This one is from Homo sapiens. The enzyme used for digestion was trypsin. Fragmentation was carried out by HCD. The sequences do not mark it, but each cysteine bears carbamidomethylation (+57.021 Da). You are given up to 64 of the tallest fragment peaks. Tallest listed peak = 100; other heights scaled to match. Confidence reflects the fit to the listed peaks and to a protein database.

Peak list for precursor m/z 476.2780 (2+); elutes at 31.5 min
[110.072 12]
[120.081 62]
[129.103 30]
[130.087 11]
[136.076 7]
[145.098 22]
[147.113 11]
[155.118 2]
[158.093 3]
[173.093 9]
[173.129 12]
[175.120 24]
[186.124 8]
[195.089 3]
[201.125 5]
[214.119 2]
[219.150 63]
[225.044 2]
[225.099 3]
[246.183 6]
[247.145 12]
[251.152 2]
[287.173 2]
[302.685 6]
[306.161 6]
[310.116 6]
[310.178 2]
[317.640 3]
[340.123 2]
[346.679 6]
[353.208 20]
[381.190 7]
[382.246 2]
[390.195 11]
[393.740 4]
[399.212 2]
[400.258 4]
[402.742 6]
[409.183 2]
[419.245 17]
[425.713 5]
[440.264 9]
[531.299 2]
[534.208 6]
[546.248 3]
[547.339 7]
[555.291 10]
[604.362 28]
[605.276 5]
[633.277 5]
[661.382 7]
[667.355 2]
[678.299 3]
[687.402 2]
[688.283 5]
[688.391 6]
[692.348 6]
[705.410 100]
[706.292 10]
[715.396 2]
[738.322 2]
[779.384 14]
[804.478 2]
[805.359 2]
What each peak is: 175.12 [y1], 306.16 [y2], 419.25 [y3], 547.34 [y4], 604.36 [y5], 302.69 [y5²⁺], 705.41 [y6], 353.21 [y6²⁺], 804.48 [y7], 402.74 [y7²⁺], 247.15 [b2], 158.09 [y1-NH3], 687.40 [y6-H2O], 393.74 [y7-H2O²⁺], 219.15 [a2], 173.13 [int VT-CO], 186.12 [int GK], 201.13 [int VT], 287.17 [int TGK], 400.26 [int TGKL], 120.08 [imm F]
Possible sequences:
1. FVTGKLMR (99%)
Modified residues: none; Calculated mass: 950.5372 Da; Share of listed intensity explained: 60%; Protein: Peptidylprolyl isomerase domain and WD repeat-containing protein 1 (PPWD1, Q96BP3); Location: 309-316; Organism: Homo sapiens; Order not shown by the fragments: none